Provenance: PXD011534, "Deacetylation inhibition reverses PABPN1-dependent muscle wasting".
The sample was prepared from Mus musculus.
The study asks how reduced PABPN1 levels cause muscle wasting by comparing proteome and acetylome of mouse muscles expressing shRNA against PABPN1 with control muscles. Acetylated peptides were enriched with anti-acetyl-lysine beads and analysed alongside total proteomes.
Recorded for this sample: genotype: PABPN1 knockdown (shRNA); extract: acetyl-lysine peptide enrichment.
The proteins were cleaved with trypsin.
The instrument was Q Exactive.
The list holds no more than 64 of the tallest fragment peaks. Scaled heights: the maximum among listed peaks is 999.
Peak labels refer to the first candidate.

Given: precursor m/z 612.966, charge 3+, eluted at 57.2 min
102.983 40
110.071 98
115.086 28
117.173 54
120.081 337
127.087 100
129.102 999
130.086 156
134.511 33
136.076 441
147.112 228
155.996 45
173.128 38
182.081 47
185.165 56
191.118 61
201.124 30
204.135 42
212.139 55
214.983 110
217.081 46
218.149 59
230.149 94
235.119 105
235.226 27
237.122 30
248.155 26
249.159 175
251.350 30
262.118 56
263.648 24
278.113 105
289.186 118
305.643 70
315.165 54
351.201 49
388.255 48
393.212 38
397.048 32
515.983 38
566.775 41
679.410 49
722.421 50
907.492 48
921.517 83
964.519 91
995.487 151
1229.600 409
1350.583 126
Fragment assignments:
ion	m/z
y1+ +K	147.112
y2+ +A	218.149
y3+ +A	289.186
y4+ +V	388.255
y9+	995.487
y10++ +H	566.775
y11+ +P	1229.600
b2+ +TK	230.149
b3+ +Y	393.212
b11+	1350.583
y1-H2O+	129.102
y1-NH3+	130.086
y2-NH3+	201.124
b2-H2O+	212.139
internal-PH	235.119
internal-YN	278.113
immonium H	110.071
immonium F	120.081
immonium Y	136.076
Best hit: TKYNTPHDMFDVVAAK
Certainty: 0.99
Modifications: none | Formula: C82H125N21O25S | Explained intensity: 69% | Cleavages seen: 10 of 15 | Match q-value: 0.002